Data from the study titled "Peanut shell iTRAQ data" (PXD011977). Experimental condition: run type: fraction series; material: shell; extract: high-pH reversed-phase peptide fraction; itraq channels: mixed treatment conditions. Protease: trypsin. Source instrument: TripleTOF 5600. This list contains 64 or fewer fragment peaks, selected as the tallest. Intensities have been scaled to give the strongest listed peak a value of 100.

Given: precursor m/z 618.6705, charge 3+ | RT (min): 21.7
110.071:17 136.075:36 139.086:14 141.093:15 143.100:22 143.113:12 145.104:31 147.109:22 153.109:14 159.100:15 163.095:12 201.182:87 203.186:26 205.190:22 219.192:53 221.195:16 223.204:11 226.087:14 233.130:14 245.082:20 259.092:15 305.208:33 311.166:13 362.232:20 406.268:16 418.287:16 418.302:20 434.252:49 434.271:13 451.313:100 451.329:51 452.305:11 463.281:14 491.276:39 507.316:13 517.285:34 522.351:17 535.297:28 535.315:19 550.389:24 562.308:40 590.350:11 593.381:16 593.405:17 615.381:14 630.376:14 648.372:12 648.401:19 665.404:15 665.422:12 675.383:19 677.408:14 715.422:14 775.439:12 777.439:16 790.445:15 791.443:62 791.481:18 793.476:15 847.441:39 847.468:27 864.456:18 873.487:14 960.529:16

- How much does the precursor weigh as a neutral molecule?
  Evaluating 3 × (m/z − 1.00728) gives 1852.990 Da.

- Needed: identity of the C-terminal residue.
  Lysine (K).

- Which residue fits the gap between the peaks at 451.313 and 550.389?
  It works out to 99.076, which fits valine (V) (residue mass 99.068).

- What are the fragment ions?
  451.313: y1+ +K(+304.21) | 550.389: y2+ +V | 665.422: y3+ +D | 793.476: y4+ +Q | 362.232: b1+ +(+304.21)-G | 491.276: b2+ +E | 562.308: b3+ +A | 847.441: b6+ +LDG | 960.529: b7+ +I | 463.281: a2+

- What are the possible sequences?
  (+304.21)-GEALDGITQDVK(+304.21)
Confidence: 99%

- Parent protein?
  Polyribonucleotide nucleotidyltransferase 2, mitochondrial (Ahy_B05g074516, A0A444YZ41), residues 317 to 328.